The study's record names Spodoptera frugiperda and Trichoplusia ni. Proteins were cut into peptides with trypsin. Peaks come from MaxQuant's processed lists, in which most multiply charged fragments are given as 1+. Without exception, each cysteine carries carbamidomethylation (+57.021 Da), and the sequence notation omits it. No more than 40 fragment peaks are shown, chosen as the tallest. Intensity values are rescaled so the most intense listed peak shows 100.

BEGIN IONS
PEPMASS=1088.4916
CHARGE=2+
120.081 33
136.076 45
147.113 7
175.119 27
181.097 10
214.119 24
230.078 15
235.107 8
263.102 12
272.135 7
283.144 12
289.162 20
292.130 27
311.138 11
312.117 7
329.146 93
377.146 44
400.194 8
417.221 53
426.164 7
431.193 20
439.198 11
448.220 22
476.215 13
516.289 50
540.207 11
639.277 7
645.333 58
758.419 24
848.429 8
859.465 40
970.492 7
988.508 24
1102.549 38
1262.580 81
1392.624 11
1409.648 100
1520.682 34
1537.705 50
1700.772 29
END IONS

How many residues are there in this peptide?
Residues: 17.

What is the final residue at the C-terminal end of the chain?
The residue is arginine (R).

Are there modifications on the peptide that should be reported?
No modification to report.

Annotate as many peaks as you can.
- y1 +R, 175.119
- y2 +N, 289.162
- y3 +Q, 417.221
- y4 +V, 516.289
- y5 +E, 645.333
- y6 +I, 758.419
- y7 +T, 859.465
- y8 +E, 988.508
- y9 +N, 1102.549
- y10 +C, 1262.580
- y11 +F, 1409.648
- y12 +Q, 1537.705
- y13 +Y, 1700.772
- b2 +VN, 214.119
- b3 +D, 329.146
- b4 +F, 476.215
- b5 +Y, 639.277
- y2-NH3, 272.135
- y3-NH3, 400.194
- y8-H2O, 970.492
- y11-NH3, 1392.624
- y12-NH3, 1520.682
- b3-H2O, 311.138
- b3-NH3, 312.117
- a4, 448.220
- internal ND, 230.078
- internal DF-CO, 235.107
- internal DF, 263.102
- internal YQ, 292.130
- internal NDF, 377.146
- internal DFY, 426.164
- internal FYQ, 439.198
- internal NDFY, 540.207
- imm(F), 120.081
- imm(Y), 136.076

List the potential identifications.
VNDFYQFCNETIEVQNR, probability 0.99

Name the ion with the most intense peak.
Assignment for m/z 1409.648: y11, i.e. the last 11 residues (FCNETIEVQNR), charge 1+.

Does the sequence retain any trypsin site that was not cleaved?
None.